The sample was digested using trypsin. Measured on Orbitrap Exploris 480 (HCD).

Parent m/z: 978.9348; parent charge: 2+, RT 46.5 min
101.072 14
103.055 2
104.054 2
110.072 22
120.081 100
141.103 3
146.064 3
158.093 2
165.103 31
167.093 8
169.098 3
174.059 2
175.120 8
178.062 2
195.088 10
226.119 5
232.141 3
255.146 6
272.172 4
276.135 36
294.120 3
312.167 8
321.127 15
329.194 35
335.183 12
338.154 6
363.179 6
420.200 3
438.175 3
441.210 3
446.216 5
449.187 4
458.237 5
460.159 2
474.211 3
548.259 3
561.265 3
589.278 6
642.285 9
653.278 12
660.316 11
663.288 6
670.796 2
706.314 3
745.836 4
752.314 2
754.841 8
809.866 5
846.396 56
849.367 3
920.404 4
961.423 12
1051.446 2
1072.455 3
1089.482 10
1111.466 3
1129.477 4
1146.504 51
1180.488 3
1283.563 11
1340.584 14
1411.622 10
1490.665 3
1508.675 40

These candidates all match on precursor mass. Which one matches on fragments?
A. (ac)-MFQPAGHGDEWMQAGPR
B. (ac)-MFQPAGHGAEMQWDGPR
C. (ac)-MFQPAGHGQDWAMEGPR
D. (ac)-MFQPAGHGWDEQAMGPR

(C)
Matched b and y ions: 16 for A, 16 for B, 22 for C and 16 for D.

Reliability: very strong
Identified fragments: 101.072 = imm Q | 104.054 = imm M | 110.072 = imm H | 120.081 = imm F | 141.103 = internal PA-CO | 146.064 = a1 | 158.093 = y1-NH3 | 167.093 = internal GH-CO | 169.098 = internal PA | 174.059 = b1 | 175.120 = y1 | 195.088 = internal GH | 226.119 = internal QP | 255.146 = y2-NH3 | 272.172 = y2 | 276.135 = internal FQ | 312.167 = y3-NH3 | 321.127 = b2 | 329.194 = y3 | 363.179 = internal PAGH | 420.200 = internal PAGHG | 438.175 = internal HGQD | 441.210 = y4-NH3 | 449.187 = b3 | 458.237 = y4 | 548.259 = internal PAGHGQ | 589.278 = y5 | 642.285 = y11++ | 660.316 = y6 | 670.796 = y12++ | 706.314 = y13++ | 745.836 = y14-H2O++ | 754.841 = y14++ | 809.866 = y15-H2O++ | 846.396 = y7 | 961.423 = y8 | 1072.455 = y9-NH3 | 1089.482 = y9 | 1111.466 = b10 | 1129.477 = y10-NH3 | 1146.504 = y10 | 1283.563 = y11 | 1340.584 = y12 | 1411.622 = y13 | 1490.665 = y14-H2O | 1508.675 = y14